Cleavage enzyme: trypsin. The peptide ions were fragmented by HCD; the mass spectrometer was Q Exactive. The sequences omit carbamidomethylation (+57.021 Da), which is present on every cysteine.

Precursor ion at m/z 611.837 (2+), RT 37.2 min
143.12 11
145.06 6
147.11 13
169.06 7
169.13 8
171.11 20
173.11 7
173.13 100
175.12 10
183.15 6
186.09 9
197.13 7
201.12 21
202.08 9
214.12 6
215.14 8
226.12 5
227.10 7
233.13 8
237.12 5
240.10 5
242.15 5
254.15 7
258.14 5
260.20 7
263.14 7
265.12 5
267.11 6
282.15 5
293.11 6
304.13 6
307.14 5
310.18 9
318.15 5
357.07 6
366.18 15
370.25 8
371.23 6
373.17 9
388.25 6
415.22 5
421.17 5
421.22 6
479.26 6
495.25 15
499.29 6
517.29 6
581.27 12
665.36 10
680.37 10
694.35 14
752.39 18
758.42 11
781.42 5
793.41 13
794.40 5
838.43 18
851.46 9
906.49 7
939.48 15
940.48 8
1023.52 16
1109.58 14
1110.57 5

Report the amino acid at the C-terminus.
Lysine (K).

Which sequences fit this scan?
IGLTGTYEQIK, probability 99%

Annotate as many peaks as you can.
ion	m/z
a2	143.12
y1	147.11
b2	171.11
y2	260.20
y3-H2O	370.25
y3-NH3	371.23
y3	388.25
int YEQ	421.17
y4-H2O	499.29
y4	517.29
y5	680.37
y6	781.42
y7	838.43
y8	939.48
y10	1109.58

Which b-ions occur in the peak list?
b2.

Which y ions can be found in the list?
y1, y2, y3, y4, y5, y6, y7, y8 and y10.

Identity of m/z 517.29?
The ion at m/z 517.29 is y4, corresponding to the last 4 residues (EQIK), charge 1+.

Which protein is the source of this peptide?
Protein SCO1, mitochondrial (MMYC01_203983, A0A175W6S0), residues 207 to 217.